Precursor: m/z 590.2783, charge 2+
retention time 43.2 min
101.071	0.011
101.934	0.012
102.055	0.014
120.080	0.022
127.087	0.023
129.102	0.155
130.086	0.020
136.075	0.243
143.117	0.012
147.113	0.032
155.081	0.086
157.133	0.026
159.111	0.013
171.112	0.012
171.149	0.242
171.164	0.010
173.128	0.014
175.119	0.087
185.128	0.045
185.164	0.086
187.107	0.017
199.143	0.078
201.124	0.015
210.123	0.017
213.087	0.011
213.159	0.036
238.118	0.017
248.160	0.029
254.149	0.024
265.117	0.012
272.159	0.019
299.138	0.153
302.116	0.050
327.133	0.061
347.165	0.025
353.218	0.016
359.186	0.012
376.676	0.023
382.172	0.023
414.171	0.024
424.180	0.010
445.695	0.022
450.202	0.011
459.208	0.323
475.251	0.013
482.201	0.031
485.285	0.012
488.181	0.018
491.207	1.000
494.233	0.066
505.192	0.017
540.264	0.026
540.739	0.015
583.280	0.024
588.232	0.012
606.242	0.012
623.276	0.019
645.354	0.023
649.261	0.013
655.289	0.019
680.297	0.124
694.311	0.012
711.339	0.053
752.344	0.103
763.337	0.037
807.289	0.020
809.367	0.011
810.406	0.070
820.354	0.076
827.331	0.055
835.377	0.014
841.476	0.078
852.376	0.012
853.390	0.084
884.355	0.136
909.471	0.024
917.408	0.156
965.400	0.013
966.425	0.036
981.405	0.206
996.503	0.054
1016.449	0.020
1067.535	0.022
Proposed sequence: VVPGM[+15.9949]GEFGDR (high, 99%)
Mods: oxidation on M5 | Monoisotopic mass: 1178.5390 Da | Error: +2.6 ppm | Explained intensity: 60% | Measured neutral mass: 1178.542 Da | Residues the ladder does not order: G9-D10
Peak assignments: y1+ 175.12, y3+ 347.17, y4+ 494.23, y5+ 623.28, y6+ 680.30, y7+ 827.33, y7++ 414.17, y8+ 884.36, y9+ 981.41, y9++ 491.21, y10++ 540.74, b2+ 199.14, b4+ 353.22, y7-CH4SO+ 763.34, y7-CH4SO++ 382.17, y8-CH4SO+ 820.35, y9-CH4SO+ 917.41, y9-CH4SO++ 459.21, y9-H2O++ 482.20, a2+ 171.15, int PG-CO 127.09, int PG 155.08, int VPG 254.15, int PGM[+15.9949] 302.12, int PGM[+15.9949]GE 488.18, imm(E) 102.06, imm(F) 120.08

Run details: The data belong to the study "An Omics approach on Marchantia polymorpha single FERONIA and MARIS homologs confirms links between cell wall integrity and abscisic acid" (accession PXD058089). The specimen is from Marchantia polymorpha. Experimental condition: run type: fraction series; material: thallus with rhizoids; pooled conditions: Tak-1, Tak-2, Mpfer-1, Mpmri-1; extract: strong cation exchange fractionation; fraction: SCX fraction 6. The digesting enzyme was trypsin. The instrument was Q Exactive Plus, and the fragmentation method was HCD.